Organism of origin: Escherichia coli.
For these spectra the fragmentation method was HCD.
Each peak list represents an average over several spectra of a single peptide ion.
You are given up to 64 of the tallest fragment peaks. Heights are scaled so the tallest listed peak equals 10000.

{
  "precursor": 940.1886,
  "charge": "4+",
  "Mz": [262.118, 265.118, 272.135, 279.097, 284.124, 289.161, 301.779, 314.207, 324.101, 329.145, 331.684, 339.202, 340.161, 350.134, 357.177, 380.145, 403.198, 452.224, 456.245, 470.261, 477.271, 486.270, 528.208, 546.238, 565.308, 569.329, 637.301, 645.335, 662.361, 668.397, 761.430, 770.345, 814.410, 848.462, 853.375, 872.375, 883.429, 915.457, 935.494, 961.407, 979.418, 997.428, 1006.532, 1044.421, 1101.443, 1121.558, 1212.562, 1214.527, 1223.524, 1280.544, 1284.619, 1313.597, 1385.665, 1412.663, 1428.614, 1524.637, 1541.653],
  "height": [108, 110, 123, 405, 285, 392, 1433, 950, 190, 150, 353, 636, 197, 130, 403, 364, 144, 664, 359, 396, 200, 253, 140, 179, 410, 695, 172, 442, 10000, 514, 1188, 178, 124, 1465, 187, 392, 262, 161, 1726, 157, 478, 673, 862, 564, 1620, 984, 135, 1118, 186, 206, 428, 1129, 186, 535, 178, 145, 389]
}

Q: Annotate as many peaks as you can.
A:
289.161: y2
452.224: y3
565.308: y4
662.361: y5
331.684: y5++
761.430: y6
848.462: y7
935.494: y8
1006.532: y9
1121.558: y10
1284.619: y11
1385.665: y12
314.207: b3
477.271: b4
637.301: b5
853.375: b7
997.428: b9
1223.524: b11
1280.544: b12
1541.653: b14
272.135: y2-NH3
645.335: y5-NH3
979.418: b9-H2O
1524.637: b14-NH3
262.118: int(FN)
265.118: int(TY)
279.097: int(YD)
284.124: int(PEG)
324.101: int(YC(+57.02))
339.202: int(PQL)
340.161: int(NPQ)
350.134: int(YDA)
380.145: int(TYD)
486.270: int(PQLF)

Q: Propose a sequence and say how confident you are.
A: TLVYC(+57.02)SEGSPEGFNPQLFTSGTTYDASSVPLYNR, 99%

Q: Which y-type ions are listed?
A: y2, y3, y4, y5, y6, y7, y8, y9, y10, y11 and y12.

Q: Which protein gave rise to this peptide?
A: Dipeptide-binding protein (dppA, P23847), residues 30 to 63.

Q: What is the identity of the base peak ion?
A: The ion observed at m/z 662.361 is y5. It represents the last 5 residues (PLYNR), charge 1+.

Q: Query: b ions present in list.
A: b3, b4, b5, b7, b9, b11, b12 and b14.